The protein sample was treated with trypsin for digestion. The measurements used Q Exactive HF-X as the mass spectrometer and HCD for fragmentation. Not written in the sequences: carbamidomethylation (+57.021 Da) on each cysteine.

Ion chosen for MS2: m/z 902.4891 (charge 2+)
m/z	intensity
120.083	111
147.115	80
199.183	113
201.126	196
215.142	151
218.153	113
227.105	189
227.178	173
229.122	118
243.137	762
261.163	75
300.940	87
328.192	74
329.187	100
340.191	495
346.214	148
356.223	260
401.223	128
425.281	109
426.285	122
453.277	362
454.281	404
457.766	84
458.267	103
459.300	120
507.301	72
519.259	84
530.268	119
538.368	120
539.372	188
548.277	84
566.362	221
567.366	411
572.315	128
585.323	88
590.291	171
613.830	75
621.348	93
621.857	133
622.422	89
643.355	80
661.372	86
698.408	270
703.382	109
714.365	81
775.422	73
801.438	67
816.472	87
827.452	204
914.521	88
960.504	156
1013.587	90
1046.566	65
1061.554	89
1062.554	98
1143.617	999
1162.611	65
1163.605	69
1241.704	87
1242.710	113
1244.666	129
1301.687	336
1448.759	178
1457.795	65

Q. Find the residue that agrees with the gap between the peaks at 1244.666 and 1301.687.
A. Peak-to-peak difference 57.021; matches glycine (G), residue mass 57.021.

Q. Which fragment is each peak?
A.
m/z 120.08: Imm-F
m/z 215.14: a2
m/z 243.14: b2
m/z 356.22: b3
m/z 519.26: y4
m/z 572.32: y10++
m/z 613.83: y11-H2O++
m/z 643.36: b6-H2O
m/z 703.38: y6
m/z 816.47: y7
m/z 1046.57: y9
m/z 1143.62: y10
m/z 1244.67: y11
m/z 1301.69: y12
m/z 1448.76: y13

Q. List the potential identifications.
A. {"IEIFGTPTELLATNER": "99%"}

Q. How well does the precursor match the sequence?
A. theoretical_mz=902.4780; error=+12.3 ppm.

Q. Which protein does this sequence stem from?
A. Thiol reductant ABC exporter subunit CydC (cydC, A0A7Z8G5G8, Carnobacterium divergens), residues 564 to 579.